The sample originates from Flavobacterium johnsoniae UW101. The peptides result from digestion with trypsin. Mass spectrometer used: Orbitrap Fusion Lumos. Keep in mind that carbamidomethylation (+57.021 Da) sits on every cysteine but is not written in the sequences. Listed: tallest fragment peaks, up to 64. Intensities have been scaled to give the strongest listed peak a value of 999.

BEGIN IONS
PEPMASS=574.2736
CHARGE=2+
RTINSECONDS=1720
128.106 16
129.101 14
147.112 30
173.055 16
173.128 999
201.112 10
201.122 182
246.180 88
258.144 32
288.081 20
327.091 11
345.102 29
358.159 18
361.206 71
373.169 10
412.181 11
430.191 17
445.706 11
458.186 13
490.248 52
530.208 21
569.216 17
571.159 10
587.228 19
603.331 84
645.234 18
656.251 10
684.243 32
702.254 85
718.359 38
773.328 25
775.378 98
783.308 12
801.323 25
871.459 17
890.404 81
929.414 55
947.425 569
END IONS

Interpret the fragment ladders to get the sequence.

From precursor m/z 574.2736 and charge 2+, the neutral mass comes to 1146.533 Da.

y series, C-terminal residue first, counted from water plus a proton (19.018):
y1 147.112: +128.094 = K
y2 246.180: +99.068 = V
y3 361.206: +115.026 = D
y4 490.248: +129.042 = E
y5 603.331: +113.083 = L/I
y6 718.359: +115.028 = D
y7 775.378: +57.019 = G
y8 890.404: +115.026 = maybe D
y9 947.425: +57.021 = G
From the last y ion to the intact peptide (MH+): 200.11 = possibly L/I + S, or T + V (order not shown)

b ions: N-terminus first, starting mass one proton (1.007):
b2 201.122: +200.115 = possibly L/I + S, or T + V (order not shown)
b3 258.144: +57.022 = G
b4 373.169: +115.025 = maybe D
b5 430.191: +57.022 = G

What the steps support is (200.115 Da)G(115.025 Da)GDLEDVK; they leave the rest open. I and L are not distinguished.

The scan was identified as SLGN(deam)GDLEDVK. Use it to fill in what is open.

200.115: SL, 200.116 by calculation
115.025: N(deam), 115.027 by calculation
The whole peptide comes to 1146.540 Da, against 1146.533 measured.

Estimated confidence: 99%
Peak annotations: y1-H2O (129.101) | y1 (147.112) | internal GN(deam) (173.055) | a2 (173.128) | b2 (201.122) | y2 (246.180) | b3 (258.144) | internal N(deam)GD (288.081) | internal GN(deam)GD (345.102) | internal DLE (358.159) | y3 (361.206) | b4 (373.169) | b5-H2O (412.181) | b5 (430.191) | y8++ (445.706) | y4 (490.248) | y5 (603.331) | y6 (718.359) | y7 (775.378) | y8 (890.404) | y9-H2O (929.414) | y9 (947.425)